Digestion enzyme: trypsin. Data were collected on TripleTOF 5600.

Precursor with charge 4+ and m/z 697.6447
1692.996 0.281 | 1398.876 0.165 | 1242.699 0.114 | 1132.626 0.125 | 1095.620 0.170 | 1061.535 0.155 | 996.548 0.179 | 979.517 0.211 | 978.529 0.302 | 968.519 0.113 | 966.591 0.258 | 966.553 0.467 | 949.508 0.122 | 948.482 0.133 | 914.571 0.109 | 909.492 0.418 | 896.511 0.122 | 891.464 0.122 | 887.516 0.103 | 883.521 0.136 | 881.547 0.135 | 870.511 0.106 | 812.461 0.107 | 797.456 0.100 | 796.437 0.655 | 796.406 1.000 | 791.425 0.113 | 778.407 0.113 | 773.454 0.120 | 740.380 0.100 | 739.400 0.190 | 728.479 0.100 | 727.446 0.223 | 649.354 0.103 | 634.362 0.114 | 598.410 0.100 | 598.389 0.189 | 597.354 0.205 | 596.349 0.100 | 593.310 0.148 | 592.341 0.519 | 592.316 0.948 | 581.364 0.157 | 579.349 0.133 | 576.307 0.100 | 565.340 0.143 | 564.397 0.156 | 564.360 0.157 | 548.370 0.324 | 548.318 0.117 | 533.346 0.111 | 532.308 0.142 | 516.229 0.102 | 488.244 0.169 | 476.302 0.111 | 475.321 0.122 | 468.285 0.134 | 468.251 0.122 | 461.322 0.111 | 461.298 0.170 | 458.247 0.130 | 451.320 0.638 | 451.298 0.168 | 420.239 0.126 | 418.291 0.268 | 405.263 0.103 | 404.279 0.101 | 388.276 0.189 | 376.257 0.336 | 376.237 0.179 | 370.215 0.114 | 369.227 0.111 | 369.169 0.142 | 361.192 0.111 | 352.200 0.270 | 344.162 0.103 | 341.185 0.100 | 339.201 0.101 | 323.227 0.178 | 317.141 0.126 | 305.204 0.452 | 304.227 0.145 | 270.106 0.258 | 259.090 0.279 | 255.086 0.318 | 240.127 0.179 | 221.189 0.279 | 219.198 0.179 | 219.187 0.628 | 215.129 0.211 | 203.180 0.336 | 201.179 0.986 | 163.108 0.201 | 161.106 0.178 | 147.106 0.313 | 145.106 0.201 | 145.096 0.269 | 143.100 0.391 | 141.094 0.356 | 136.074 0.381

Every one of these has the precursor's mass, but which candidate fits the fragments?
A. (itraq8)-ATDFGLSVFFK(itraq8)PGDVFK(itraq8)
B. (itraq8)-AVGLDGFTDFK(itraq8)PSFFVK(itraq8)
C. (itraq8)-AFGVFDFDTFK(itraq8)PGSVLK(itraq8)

A; (itraq8)-ATDFGLSVFFK(itraq8)PGDVFK(itraq8). The number of matched b and y ions is 13 for A, 3 for B and 3 for C.

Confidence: firm
Ion assignments: 376.257 b1 | 451.320 y1 | 581.364 y2-NH3 | 592.316 b3 | 598.389 y2 | 727.446 int(FFK(itraq8)) | 739.400 b4 | 773.454 y8^2 | 778.407 b5-H2O | 796.406 b5 | 887.516 y10-H2O^2 | 909.492 b6 | 966.553 y6 | 978.529 b7-H2O | 996.548 b7 | 1095.620 b8 | 1398.876 y7 | 1692.996 y9